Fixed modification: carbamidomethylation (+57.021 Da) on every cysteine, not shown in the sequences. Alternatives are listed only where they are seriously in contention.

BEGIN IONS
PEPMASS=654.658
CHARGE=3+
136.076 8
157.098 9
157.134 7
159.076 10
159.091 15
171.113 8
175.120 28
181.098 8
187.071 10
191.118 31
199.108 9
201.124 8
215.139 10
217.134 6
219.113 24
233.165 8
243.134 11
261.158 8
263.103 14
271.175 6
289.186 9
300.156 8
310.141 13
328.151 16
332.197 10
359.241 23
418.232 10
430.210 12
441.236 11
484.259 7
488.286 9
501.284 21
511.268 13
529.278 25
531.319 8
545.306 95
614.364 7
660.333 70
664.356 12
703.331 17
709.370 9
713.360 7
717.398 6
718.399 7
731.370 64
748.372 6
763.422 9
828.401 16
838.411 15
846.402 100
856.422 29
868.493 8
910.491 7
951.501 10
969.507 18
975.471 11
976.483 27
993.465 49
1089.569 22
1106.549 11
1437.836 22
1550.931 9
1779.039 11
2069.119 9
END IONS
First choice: VGAGPFPTELFDADGEALR
Confidence: 0.99
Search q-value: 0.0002
Source protein: Adenylosuccinate synthetase (purA2, A0ABY3Z3R6)
Measured neutral mass: 1960.952 Da
Ion assignments: 846.402: y8+ | 545.306: y5+ | 660.333: y6+ | 731.370: y7+ | 993.465: y9+ | 856.422: b9+ | 175.120: y1+ | 529.278: b6+ | 359.241: y3+ | 501.284: a6+ | 969.507: b10+ | 703.331: int. PTELFD | 328.151: int. PTE | 838.411: b9-H2O+ | 263.103: int. FD | 310.141: int. PTE-H2O | 511.268: b6-H2O+ | 441.236: int. PTEL | 1106.549: y10+ | 243.134: int. EL | 159.076: int. DA-CO | 215.139: int. EL-CO | 951.501: b10-H2O+ | 187.071: int. DA | 709.370: b8-H2O+ | 199.108: int. PT | 157.098: b2+ | 488.286: y4+ | 181.098: int. PT-H2O | 171.113: int. PT-CO | 261.158: int. LF | 233.165: int. LF-CO | 713.360: y7-H2O+ | 271.175: y2-NH3+

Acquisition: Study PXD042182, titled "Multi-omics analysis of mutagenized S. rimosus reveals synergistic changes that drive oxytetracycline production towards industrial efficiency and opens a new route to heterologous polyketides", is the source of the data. Biological source: Streptomyces rimosus subsp. rimosus. Conditions of this sample: material: cells. Cleavage enzyme: trypsin. Note that the instrument was Q Exactive HF. These are deconvoluted peaks, so an ion of higher charge, the precursor included, can appear at its 1+ m/z.